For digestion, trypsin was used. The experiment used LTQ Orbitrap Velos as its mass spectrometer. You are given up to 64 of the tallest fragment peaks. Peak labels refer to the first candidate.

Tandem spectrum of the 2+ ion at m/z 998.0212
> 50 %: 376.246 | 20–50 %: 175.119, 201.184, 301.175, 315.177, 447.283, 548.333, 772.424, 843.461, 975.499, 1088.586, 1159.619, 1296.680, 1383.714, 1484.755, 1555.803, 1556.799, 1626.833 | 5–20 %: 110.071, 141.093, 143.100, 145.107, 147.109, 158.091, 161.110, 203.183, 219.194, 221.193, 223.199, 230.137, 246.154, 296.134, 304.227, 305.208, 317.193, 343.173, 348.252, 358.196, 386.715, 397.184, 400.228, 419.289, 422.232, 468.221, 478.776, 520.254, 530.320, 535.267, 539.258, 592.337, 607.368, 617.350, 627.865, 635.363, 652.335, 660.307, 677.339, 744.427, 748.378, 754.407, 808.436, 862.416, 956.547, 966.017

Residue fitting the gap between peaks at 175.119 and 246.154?
gap=71.035; residue=alanine (A); residue mass=71.037

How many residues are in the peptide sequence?
Residues: 16.

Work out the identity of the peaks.
y1 (175.119) | y2 (246.154) | y3 (317.193) | y9++ (520.254) | b1 (376.246) | b2 (447.283) | b3 (548.333) | b4 (635.363) | b5 (772.424) | b6 (843.461) | b7 (956.547) | b9++ (592.337) | b10++ (627.865) | y1-NH3 (158.091) | y4-CH4SO (400.228) | y6-CH4SO (677.339) | y8-CH4SO (862.416) | y9-CH4SO (975.499) | y10-CH4SO (1088.586) | y11-CH4SO (1159.619) | y12-CH4SO (1296.680) | y13-CH4SO (1383.714) | y14-CH4SO (1484.755) | y15-CH4SO (1555.803) | b3-H2O (530.320) | b4-H2O (617.350) | b5-H2O (754.407) | a1 (348.252) | a2 (419.289) | a4 (607.368) | a5 (744.427) | precursor-CH4SO++ (966.017) | internal SHA (296.134) | internal ATSH (397.184) | imm. H (110.071) | y15-CH4SO 13C (1556.799)

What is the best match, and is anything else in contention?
{"(+304.21)-AATSHAILNANYM(+15.99)AAR": "near certain"}

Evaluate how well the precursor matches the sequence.
Theory gives m/z 998.0228; the error is then -1.6 ppm.